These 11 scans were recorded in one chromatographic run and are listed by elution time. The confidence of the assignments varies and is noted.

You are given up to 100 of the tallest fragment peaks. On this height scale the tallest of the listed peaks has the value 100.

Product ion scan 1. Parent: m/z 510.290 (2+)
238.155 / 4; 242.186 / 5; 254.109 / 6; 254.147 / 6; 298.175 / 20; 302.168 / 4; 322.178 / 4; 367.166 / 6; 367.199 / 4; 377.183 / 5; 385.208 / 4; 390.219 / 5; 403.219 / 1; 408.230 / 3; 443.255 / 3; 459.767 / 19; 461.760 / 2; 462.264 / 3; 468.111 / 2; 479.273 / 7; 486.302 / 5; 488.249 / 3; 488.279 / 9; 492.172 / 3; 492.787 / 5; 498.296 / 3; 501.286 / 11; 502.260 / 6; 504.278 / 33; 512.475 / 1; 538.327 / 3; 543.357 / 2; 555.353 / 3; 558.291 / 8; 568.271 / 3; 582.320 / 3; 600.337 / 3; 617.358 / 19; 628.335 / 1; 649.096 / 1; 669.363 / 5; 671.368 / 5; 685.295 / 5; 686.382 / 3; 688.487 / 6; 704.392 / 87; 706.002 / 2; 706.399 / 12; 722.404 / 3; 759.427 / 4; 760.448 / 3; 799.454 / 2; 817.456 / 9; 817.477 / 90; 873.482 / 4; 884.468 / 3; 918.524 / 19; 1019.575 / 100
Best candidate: TTLSLKNDK
Confidence: possible, 50%
Also possible: TTLSIKNDK [possible, 50%]
The sequence fits with Ile and with Leu.
Peak labels (top candidate): 504.278 [y4]; 617.358 [y5]; 704.392 [y6]; 817.477 [y7]; 918.524 [y8]; 459.767 [y8++]; 403.219 [b4]; 600.337 [y5-NH3]; 686.382 [y6-H2O]; 298.175 [b3-H2O]; 385.208 [b4-H2O]; 498.296 [b5-H2O]; 501.286 [precursor-H2O++]; 1019.575 [precursor]; 242.186 [internal LK]

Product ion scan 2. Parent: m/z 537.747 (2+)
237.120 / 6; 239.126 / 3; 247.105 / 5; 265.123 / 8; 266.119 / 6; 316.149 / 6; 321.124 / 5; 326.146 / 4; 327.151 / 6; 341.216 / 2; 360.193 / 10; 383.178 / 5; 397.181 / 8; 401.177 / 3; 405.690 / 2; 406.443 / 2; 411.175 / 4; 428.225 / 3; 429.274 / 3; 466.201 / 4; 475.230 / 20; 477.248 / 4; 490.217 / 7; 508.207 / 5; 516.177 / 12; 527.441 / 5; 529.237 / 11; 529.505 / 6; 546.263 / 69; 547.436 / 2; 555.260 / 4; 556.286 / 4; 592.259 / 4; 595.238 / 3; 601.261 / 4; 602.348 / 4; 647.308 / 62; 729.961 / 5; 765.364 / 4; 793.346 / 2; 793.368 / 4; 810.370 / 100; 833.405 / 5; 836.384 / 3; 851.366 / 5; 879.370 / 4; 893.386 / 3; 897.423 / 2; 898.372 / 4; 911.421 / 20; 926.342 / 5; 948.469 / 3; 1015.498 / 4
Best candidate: YTVSDYNGR
Confidence: likely, 80%
Peak labels: 810.370 [y7]; 405.690 [y7++]; 911.421 [y8]; 265.123 [b2]; 793.346 [y7-NH3]; 397.181 [y7-NH3++]; 247.105 [b2-H2O]; 237.120 [a2]; 529.237 [precursor-NH3++]

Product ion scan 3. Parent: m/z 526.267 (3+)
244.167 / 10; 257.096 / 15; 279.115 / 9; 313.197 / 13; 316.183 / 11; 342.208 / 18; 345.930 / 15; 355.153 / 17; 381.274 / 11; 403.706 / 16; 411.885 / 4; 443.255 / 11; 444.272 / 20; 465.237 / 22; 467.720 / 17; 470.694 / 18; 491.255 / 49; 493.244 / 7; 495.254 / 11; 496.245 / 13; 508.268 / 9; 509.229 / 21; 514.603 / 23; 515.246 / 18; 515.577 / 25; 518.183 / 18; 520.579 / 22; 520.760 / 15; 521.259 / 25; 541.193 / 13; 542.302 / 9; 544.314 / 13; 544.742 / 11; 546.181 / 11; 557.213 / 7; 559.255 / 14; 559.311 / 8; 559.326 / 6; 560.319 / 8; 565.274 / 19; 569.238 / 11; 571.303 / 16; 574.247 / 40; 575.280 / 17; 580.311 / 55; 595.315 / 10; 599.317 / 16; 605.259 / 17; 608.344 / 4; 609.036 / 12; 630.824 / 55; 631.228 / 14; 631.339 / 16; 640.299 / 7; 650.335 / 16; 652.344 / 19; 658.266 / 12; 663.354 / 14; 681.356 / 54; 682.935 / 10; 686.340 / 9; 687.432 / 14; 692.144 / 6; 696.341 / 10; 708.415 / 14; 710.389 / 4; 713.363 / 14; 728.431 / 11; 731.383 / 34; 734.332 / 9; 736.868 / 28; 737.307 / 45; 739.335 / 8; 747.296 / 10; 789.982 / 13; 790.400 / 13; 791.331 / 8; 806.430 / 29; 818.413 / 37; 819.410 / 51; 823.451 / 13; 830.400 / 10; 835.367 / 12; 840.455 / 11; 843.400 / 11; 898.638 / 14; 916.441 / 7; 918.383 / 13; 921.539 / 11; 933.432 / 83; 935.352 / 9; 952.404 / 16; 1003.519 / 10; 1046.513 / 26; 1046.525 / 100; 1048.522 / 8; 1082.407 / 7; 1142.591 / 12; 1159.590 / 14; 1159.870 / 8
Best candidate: SQTTILDSGDQQKR
Confidence: confident, 99%
Modifications: none
Formula: C63H109N21O26
Explained intensity: 30%
Protein: Outer membrane receptor proteins, mostly Fe transport (SAMN05444388_101457, A0A1M5GKQ4)
Order taken from the database: S1-Q2, G9-D10, Q11-R14
Peak labels: 559.326 [y4]; 731.383 [y6]; 818.413 [y7]; 933.432 [y8]; 1046.525 [y9]; 1159.590 [y10]; 580.311 [y10++]; 630.824 [y11++]; 681.356 [y12++]; 542.302 [y4-NH3]; 713.363 [y6-H2O]; 515.246 [y9-NH3++]; 1142.591 [y10-NH3]; 571.303 [y10-H2O++]; 736.868 [y13-NH3++]

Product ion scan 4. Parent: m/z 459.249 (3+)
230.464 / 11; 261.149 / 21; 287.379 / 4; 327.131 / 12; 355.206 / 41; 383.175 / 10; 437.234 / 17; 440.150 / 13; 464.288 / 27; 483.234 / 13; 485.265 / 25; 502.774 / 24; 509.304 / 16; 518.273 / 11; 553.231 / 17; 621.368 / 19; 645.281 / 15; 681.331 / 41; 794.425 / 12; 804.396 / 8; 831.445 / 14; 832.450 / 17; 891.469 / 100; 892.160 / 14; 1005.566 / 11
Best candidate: SVGQLPIYYAHK
Confidence: confident, 99%
Modifications: none
Formula: C65H98N16O17
Explained intensity: 52%
Order taken from the database: S1-Q4, A10-K12
Peak labels: 355.206 [y3]; 518.273 [y4]; 681.331 [y5]; 794.425 [y6]; 891.469 [y7]; 502.774 [y8++]; 485.265 [b5]; 327.131 [internal YY]

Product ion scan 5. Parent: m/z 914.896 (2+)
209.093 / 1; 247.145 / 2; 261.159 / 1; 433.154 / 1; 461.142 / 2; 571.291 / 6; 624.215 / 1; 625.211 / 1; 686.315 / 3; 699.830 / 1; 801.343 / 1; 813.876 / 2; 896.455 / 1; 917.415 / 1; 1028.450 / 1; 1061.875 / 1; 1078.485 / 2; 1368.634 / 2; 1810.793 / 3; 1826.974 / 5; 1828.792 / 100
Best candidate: SDEEYKYIDDYFNK
Confidence: probable, 90%
Modifications: none
Formula: C83H113N17O30
Explained intensity: 85%
Order taken from the database: S1-D2, K6-I8, Y11-F12, N13-K14
Peak labels: 261.159 [y2]; 571.291 [y4]; 686.315 [y5]; 801.343 [y6]; 1368.634 [y10]; 813.876 [y12++]; 624.215 [b5]; 1028.450 [b8]; 1828.792 [precursor]

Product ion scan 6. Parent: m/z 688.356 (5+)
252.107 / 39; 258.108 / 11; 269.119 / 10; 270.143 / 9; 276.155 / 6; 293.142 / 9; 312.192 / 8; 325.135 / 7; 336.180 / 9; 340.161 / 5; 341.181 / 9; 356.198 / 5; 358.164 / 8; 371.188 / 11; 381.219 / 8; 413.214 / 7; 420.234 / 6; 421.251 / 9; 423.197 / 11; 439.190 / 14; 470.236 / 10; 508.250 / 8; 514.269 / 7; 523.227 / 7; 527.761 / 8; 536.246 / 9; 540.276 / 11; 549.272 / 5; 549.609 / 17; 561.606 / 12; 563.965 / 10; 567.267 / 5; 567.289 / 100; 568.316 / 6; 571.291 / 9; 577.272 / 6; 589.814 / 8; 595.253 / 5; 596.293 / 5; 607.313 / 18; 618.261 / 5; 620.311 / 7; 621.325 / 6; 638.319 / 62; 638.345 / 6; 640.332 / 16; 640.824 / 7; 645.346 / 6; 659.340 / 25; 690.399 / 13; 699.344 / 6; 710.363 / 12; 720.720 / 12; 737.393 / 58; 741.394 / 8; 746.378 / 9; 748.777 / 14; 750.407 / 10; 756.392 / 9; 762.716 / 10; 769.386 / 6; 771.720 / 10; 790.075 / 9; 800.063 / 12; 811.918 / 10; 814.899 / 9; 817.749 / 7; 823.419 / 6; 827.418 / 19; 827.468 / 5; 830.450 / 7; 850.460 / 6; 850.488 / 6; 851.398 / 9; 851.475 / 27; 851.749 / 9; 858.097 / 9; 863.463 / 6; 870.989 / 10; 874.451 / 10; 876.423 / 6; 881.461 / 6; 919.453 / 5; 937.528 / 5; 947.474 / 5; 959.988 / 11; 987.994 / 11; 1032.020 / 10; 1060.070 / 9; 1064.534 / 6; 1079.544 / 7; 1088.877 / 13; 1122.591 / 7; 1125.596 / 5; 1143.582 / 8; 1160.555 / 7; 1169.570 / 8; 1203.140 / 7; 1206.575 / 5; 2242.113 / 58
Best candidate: NHPDNKLPHNIDLHAVTGPGGGATSSLVAPGHEK
Confidence: probable, 90%
Modifications: none
Formula: C148H233N47O48
Explained intensity: 39%
Order taken from the database: N1-H2, P3-I11, D12-H14, A15-V16, T17-G20, T24-S25, E33-K34
Peak labels: 276.155 [y2]; 413.214 [y3]; 470.236 [y4]; 567.289 [y5]; 638.319 [y6]; 737.393 [y7]; 850.488 [y8]; 937.528 [y9]; 1125.596 [y11]; 811.918 [y18++]; 1079.544 [y23++]; 252.107 [b2]; 640.824 [b11++]; 823.419 [b14++]; 549.272 [b14+++]; 1064.534 [b20++]; 2242.113 [b22]; 771.720 [b23+++]; 620.311 [y6-H2O]; 589.814 [y12-H2O++]; 746.378 [b13-NH3++]; 814.899 [b14-NH3++]; 340.161 [internal PGGGA]; 577.272 [internal PHNID]

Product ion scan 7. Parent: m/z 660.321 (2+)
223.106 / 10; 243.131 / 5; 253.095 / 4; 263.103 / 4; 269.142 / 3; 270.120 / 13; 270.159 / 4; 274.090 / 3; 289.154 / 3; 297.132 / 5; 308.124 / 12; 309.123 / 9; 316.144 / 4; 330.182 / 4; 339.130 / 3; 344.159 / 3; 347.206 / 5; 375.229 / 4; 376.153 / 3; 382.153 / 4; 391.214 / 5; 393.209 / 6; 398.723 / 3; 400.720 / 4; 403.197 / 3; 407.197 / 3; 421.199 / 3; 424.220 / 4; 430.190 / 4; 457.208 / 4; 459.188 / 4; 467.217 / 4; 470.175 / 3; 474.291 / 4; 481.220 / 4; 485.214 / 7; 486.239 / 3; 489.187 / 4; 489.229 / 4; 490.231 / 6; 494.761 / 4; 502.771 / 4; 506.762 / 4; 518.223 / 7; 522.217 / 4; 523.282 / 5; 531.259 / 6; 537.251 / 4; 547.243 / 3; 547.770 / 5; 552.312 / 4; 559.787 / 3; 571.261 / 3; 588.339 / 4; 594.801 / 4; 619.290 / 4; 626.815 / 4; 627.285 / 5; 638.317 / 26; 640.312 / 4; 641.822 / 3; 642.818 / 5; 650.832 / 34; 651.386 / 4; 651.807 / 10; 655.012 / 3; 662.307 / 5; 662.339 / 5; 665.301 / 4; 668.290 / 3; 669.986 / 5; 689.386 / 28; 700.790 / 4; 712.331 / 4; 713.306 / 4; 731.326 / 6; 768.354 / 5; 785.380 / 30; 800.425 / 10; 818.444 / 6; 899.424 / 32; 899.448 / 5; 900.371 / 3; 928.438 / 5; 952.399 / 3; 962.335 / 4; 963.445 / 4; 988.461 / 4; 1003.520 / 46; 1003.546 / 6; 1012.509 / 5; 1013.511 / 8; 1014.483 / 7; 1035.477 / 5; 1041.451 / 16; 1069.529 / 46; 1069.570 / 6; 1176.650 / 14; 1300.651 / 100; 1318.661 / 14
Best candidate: SYGLNFDVNYK
Confidence: confident, 99%
Modifications: none
Formula: C61H86N14O19
Explained intensity: 26%
Protein: TonB-dependent receptor, plug (Fjoh_3092, A5FFB9)
Order taken from the database: S1-Y2, N9-K11
Peak labels: 424.220 [y3]; 523.282 [y4]; 638.317 [y5]; 785.380 [y6]; 899.424 [y7]; 1012.509 [y8]; 506.762 [y8++]; 1069.529 [y9]; 308.124 [b3]; 407.197 [y3-NH3]; 768.354 [y6-NH3]; 403.197 [b4-H2O]; 518.223 [b5-NH3]; 665.301 [b6-NH3]; 223.106 [a2]; 651.807 [precursor-NH3++]; 490.231 [internal LNFD]
Another precursor seems to contribute: QWWQTNVDIK/2 at m/z 659.33, with 474.291 [y4]; 588.339 [y5]; 689.386 [y6]; 1003.520 [y8]

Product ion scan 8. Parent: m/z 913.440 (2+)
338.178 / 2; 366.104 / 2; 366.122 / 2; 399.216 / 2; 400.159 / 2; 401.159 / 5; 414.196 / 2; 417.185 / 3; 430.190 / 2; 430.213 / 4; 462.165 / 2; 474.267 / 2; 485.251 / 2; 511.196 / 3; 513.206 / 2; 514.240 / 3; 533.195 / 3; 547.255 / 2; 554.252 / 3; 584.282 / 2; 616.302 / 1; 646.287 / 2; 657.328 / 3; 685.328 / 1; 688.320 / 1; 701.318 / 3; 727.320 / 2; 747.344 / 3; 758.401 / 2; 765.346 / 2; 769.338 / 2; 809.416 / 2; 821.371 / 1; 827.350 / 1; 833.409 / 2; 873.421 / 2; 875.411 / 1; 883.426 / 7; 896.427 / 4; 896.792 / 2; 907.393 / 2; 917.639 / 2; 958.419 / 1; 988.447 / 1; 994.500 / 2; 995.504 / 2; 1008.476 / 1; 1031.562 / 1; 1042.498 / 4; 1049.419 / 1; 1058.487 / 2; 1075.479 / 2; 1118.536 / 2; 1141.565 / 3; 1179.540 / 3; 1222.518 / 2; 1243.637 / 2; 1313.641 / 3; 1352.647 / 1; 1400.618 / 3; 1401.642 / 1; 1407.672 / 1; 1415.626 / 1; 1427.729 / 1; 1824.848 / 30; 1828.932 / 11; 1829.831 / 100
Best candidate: NNNGIATFNATYALGER
Confidence: probable, 90%
Modifications: none
Formula: C78H120N24O27
Explained intensity: 9%
Protein: TonB-dependent receptor, plug (Fjoh_4269, A5FBZ7)
Order taken from the database: N1-G4, N9-A10, Y12-A13, L14-R17
Peak labels: 474.267 [y4]; 809.416 [y7]; 994.500 [y9]; 1141.565 [y10]; 1313.641 [y12]; 657.328 [y12++]; 400.159 [b4]; 584.282 [b6]; 685.328 [b7]; 1118.536 [b11]; 1352.647 [b13]; 995.504 [y9 isotope]

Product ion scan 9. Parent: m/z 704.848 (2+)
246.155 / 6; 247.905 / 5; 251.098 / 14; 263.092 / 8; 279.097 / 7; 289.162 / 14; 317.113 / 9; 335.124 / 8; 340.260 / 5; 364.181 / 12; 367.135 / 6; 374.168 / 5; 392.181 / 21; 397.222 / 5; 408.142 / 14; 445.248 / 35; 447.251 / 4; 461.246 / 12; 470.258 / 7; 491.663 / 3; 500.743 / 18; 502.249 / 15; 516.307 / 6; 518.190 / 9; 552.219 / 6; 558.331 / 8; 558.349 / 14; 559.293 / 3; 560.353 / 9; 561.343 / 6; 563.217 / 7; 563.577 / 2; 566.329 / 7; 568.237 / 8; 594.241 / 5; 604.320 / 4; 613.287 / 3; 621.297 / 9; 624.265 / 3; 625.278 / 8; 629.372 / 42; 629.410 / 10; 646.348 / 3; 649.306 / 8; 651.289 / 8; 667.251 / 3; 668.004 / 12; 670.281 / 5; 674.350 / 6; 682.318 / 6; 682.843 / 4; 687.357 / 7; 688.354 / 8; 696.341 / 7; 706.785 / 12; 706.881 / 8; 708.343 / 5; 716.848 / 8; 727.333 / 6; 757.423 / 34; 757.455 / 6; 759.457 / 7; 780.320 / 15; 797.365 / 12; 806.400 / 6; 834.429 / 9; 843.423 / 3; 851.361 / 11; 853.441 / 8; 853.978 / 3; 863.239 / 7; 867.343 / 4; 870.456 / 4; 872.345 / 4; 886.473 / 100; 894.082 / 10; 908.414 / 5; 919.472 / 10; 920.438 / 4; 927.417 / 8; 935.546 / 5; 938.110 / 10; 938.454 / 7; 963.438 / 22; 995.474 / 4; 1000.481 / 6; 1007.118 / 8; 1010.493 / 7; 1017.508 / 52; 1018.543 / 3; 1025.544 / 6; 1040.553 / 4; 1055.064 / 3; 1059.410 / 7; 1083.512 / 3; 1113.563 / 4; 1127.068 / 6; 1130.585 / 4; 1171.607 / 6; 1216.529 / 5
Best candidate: YDIMEQALAQAR
Confidence: confident, 99%
Modifications: none
Formula: C60H97N17O20S
Explained intensity: 42%
Protein: Polyribonucleotide nucleotidyltransferase (pnp, A5FJZ1)
Order taken from the database: Y1-D2, A9-Q10, A11-R12
Peak labels: 246.155 [y2]; 445.248 [y4]; 558.331 [y5]; 629.372 [y6]; 757.423 [y7]; 886.473 [y8]; 1017.508 [y9]; 1130.585 [y10]; 279.097 [b2]; 392.181 [b3]; 780.320 [b6]; 851.361 [b7]; 1000.481 [y9-NH3]; 500.743 [y9-NH3++]; 1113.563 [y10-NH3]; 374.168 [b3-H2O]; 251.098 [a2]; 364.181 [a3]; 696.341 [precursor-NH3++]

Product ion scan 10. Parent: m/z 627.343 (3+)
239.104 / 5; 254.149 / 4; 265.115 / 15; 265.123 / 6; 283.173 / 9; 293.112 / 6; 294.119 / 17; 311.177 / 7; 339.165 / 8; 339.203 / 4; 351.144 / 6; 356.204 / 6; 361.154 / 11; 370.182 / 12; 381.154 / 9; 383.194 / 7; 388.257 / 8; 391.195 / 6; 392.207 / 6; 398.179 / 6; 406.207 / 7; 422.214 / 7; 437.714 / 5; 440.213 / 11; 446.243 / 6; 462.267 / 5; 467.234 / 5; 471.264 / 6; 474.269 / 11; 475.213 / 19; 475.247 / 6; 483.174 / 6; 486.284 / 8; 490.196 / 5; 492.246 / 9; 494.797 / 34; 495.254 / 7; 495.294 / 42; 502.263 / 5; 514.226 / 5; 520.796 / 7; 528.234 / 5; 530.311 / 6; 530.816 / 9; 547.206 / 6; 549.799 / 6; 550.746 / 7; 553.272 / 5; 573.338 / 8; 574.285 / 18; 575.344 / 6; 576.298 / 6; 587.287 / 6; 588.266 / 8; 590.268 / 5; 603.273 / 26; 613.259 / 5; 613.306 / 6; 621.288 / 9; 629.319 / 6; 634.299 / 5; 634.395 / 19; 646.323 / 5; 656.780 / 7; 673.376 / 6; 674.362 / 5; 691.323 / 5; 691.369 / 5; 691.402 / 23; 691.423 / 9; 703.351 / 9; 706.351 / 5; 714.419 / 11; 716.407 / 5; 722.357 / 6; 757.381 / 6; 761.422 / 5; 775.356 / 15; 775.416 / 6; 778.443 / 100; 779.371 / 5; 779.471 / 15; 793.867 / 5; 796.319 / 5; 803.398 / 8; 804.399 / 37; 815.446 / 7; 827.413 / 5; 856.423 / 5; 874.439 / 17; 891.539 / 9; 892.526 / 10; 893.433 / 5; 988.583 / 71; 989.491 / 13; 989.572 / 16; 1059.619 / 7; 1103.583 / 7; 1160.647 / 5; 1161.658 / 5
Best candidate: AGSIYEVTAPISGFVIQK
Confidence: confident, 99%
Modifications: none
Formula: C87H138N20O26
Explained intensity: 37%
Order taken from the database: A1-Y5, F14-V15, I16-K18
Peak labels: 388.257 [y3]; 634.395 [y5]; 691.423 [y6]; 778.443 [y7]; 891.539 [y8]; 988.583 [y9]; 494.797 [y9++]; 1059.619 [y10]; 530.311 [y10++]; 1160.647 [y11]; 492.246 [b5]; 621.288 [b6]; 989.491 [b10]; 761.422 [y7-NH3]; 486.284 [y9-NH3++]; 311.177 [b4-H2O]; 603.273 [b6-H2O]; 803.398 [b8-H2O]; 874.439 [b9-H2O]; 391.195 [internal SGFV]; 502.263 [internal PISGF]; 1161.658 [y11 isotope]

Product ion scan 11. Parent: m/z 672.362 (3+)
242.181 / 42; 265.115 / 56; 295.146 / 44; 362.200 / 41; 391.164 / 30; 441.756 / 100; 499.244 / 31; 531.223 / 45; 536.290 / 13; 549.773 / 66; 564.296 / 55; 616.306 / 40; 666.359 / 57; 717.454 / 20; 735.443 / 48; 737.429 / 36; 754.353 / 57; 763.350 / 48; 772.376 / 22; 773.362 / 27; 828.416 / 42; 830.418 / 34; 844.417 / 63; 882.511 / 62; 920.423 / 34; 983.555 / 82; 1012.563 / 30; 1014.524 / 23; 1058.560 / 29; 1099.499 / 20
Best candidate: TPMSNLQFLTFFINTIK
Confidence: probable, 90%
Modifications: none
Formula: C95H147N21O25S
Explained intensity: 38%
Order taken from the database: T1-N5, L6-Q7, F8-L9, F12-K17
Peak labels: 735.443 [y6]; 882.511 [y7]; 441.756 [y7++]; 983.555 [y8]; 531.223 [b5]; 772.376 [b7]; 754.353 [b7-H2O]; 1014.524 [b9-H2O]; 666.359 [precursor-H2O+++]

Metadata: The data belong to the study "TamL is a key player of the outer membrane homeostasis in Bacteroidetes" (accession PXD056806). The biological source of the sample is Flavobacterium johnsoniae. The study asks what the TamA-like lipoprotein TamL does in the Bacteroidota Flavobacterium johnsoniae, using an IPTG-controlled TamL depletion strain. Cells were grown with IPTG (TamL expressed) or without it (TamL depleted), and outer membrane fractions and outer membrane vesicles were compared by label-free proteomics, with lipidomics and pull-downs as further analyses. Recorded for this sample: medium: CYE medium. Digested with trypsin. Instrument used: timsTOF Pro.